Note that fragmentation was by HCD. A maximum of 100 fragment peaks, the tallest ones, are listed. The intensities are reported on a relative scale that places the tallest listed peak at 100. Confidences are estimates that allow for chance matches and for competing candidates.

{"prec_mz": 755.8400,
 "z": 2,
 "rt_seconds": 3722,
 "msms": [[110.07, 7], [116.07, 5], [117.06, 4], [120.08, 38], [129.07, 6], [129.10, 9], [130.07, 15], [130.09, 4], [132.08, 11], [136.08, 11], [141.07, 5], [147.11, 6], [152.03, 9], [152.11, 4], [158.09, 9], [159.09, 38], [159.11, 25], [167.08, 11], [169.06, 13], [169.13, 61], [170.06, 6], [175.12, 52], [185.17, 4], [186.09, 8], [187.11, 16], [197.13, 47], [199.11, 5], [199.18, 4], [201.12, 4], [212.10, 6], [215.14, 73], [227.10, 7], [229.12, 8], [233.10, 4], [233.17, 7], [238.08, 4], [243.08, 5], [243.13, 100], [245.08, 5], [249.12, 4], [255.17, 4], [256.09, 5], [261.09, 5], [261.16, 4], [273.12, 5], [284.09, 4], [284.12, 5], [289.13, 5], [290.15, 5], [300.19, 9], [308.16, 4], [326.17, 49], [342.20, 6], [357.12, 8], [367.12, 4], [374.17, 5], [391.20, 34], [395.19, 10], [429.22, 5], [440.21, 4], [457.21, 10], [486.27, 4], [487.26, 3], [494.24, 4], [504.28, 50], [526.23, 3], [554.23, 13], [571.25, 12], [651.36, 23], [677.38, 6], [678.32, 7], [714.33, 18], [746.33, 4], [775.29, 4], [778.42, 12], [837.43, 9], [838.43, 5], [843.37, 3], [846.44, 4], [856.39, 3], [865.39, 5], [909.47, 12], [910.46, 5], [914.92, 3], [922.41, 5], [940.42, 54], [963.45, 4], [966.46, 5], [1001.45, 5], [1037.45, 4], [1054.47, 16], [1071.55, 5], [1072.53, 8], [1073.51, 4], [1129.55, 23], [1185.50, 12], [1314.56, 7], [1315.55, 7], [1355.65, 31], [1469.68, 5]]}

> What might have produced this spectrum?
1. PVEMNPEGYMTSR: 99%

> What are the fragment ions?
imm(Y)	136.08
y1-NH3	158.09
a2	169.13
y1	175.12
b2	197.13
int PEG	284.12
b3-H2O	308.16
b3	326.17
a4	429.22
b4	457.21
y4	494.24
b5-NH3	554.23
b5	571.25
y6	714.33
y7	843.37
y8-H2O	922.41
y8	940.42
y9-NH3	1037.45
y9	1054.47
y10	1185.50
y11	1314.56

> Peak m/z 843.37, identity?
The peak at m/z 843.37 is the ion y7, which here means the last 7 residues (EGYMTSR), charge 1+.

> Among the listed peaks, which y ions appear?
y1, y4, y6, y7, y8, y9, y10 and y11.

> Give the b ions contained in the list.
b2, b3, b4 and b5.

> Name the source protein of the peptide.
Basal cell adhesion molecule (BCAM, P50895), residues 195 to 207.